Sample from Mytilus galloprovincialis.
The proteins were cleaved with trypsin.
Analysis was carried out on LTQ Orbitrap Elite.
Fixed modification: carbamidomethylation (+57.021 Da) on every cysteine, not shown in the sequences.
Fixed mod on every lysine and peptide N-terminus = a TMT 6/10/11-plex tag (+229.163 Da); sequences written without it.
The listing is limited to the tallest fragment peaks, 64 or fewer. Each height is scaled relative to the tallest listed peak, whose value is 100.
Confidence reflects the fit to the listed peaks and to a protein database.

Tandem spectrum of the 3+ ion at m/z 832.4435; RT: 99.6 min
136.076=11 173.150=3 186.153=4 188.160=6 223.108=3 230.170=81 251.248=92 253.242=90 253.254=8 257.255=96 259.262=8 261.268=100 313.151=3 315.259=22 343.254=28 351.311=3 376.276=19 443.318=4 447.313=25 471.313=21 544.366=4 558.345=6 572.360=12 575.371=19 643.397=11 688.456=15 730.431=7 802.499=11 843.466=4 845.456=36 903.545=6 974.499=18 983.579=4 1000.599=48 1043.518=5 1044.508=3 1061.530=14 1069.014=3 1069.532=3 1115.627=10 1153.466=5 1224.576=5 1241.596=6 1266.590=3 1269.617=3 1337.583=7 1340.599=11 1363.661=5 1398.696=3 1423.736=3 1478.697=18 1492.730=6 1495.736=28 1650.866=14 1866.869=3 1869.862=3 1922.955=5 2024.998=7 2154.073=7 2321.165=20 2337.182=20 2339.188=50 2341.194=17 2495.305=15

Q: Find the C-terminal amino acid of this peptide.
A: K, lysine.

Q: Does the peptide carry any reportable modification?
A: No, nothing to report.

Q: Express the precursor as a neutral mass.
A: It comes to 2494.309 Da, via (m/z − 1.00728) × 3.

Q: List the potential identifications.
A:
1. LQTASDESYRDPTNLQAK 99%

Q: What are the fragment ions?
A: 230.17 tag ion, 1000.60 y7, 845.46 b6, 343.25 b1, 447.31 y2, 315.26 a1, 471.31 b2, 376.28 y1, 575.37 y3, 974.50 b7, 1478.70 b11-NH3, 688.46 y4, 2495.31 p, 1061.53 b8, 1650.87 y12, 572.36 b3, 643.40 b4, 136.08 imm. Y, 802.50 y5, 1115.63 y8, 2025.00 y16, 730.43 b5, 903.55 y6, 558.35 y3-NH3, 1363.66 b10-NH3, 1043.52 b8-H2O, 544.37 a3, 443.32 a2, 983.58 y7-NH3, 313.15 PTN internal, 1044.51 b8-NH3

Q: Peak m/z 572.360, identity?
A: m/z 572.360 is labelled b3, which refers to the first 3 residues (LQT), charge 1+.

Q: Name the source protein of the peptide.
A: Spectrin alpha (MGAL_10B045158, A0A8B6D810), residues 67 to 84.

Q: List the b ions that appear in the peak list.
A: b1, b2, b3, b4, b5, b6, b7 and b8.

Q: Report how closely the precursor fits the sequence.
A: That is an error of +0.7 ppm, since the calculated m/z is 832.4429.